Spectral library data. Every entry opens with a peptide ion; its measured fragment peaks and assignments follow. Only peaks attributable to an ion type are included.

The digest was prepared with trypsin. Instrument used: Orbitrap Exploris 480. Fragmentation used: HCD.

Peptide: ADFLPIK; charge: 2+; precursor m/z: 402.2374
[120.081]=0.53 "immonium F"
[129.102]=0.21 "y1-H2O"
[130.086]=0.05 "y1-NH3"
[147.113]=0.20 "y1"
[159.077]=0.22 "a2"
[183.150]=0.15 "internal LP-CO"
[187.072]=0.22 "b2"
[211.145]=0.11 "internal LP"
[233.165]=0.08 "internal FL-CO"
[235.108]=0.05 "internal DF-CO"
[260.198]=0.06 "y2"
[261.159]=0.05 "internal FL"
[263.103]=0.06 "internal DF"
[306.146]=0.05 "a3"
[334.141]=0.09 "b3"
[357.250]=1.00 "y3"
[470.331]=0.21 "y4"
[617.404]=0.42 "y5"
[732.437]=0.27 "y6"
Confidence: 0.99